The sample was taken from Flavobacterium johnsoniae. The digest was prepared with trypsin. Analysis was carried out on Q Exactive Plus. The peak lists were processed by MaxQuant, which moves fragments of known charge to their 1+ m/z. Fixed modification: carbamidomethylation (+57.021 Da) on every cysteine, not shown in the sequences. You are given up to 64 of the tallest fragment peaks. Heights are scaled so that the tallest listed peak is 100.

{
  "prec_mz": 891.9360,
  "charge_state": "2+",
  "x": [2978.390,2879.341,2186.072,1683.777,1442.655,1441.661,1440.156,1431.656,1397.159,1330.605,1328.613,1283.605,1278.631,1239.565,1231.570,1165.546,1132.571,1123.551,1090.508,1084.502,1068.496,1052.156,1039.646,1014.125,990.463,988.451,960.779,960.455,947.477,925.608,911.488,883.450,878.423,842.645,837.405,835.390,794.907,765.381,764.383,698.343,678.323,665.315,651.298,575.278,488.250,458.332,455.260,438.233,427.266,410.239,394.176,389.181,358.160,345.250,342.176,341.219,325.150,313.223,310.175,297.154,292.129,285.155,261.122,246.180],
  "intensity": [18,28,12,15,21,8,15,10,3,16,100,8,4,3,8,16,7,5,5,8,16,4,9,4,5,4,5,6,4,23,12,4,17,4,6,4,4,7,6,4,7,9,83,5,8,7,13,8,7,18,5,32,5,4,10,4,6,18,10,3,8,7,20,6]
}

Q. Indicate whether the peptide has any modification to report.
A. Yes, specifically oxidation to kynurenine on W8.

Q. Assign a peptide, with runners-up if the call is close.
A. LGGLNPYW[Trp->Kynurenin]NIPDEYK
Assignment confidence: good

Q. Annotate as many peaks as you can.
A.
m/z 310.175: y2
m/z 651.298: y5
m/z 764.383: y6
m/z 878.423: y7
m/z 1068.496: y8
m/z 1231.570: y9
m/z 1328.613: y10
m/z 1442.655: y11
m/z 835.390: y14^2+
m/z 341.219: b4
m/z 455.260: b5
m/z 1132.571: b10
m/z 438.233: b5-NH3
m/z 698.343: b7-NH3
m/z 313.223: a4
m/z 427.266: a5
m/z 285.155: internal-GLN
m/z 342.176: internal-GGLN
m/z 488.250: internal-LNPY
m/z 678.323: internal-PYW[Trp->Kynurenin]NI

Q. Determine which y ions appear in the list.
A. y2, y5, y6, y7, y8, y9, y10, y11 and y14.

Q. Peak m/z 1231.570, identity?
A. That's y9 at m/z 1231.570, in other words the last 9 residues (YWNIPDEYK), charge 1+.

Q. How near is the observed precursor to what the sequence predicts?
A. The m/z should be 891.9385 in theory, so the error is -2.8 ppm.

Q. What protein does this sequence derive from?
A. Protein involved in gliding motility SprC (SAMN05444388_108160, A0A1M5RIS8), residues 410 to 424.